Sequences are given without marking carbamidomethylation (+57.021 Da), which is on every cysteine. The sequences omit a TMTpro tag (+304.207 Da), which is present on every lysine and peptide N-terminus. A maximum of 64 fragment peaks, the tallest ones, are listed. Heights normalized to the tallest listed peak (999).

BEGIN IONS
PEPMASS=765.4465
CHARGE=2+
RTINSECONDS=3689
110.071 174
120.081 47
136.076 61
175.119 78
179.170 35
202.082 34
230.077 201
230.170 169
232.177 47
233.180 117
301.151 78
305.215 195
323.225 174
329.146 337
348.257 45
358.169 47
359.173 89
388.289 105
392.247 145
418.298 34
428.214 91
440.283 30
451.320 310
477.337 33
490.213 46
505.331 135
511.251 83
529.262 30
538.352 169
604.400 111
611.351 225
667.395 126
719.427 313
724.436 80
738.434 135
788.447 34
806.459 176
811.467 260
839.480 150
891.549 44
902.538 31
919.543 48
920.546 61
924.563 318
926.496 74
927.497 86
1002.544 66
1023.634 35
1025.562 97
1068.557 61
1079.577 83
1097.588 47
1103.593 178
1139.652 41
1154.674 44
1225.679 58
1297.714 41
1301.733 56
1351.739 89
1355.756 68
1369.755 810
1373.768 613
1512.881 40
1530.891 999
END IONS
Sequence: SLVDSICK
Assignment confidence: secure, 99%
Theoretical neutral mass: 1528.8780 Da | Error: +0.3 ppm | Intensity explained: 28% | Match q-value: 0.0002 | Neutral mass: 1528.878 Da
Explained peaks:
- 305.215: tag ion
- 392.247: b1+
- 451.320: y1+
- 477.337: a2+
- 505.331: b2+
- 604.400: b3+
- 611.351: y2+
- 719.427: b4+
- 724.436: y3+
- 788.447: b5-H2O+
- 806.459: b5+
- 811.467: y4+
- 891.549: a6+
- 919.543: b6+
- 926.496: y5+
- 927.497: y5+ iso1
- 1025.562: y6+
- 1079.577: b7+

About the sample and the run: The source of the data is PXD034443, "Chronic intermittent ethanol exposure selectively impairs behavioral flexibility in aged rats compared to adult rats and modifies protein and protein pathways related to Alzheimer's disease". Sample origin: Rattus norvegicus. The sample: material: hippocampus; time: aged (70 weeks old at start); tmt mix: ethanol gavage and water gavage rats; fraction: 9. Digested with trypsin. Data acquired on Q Exactive HF.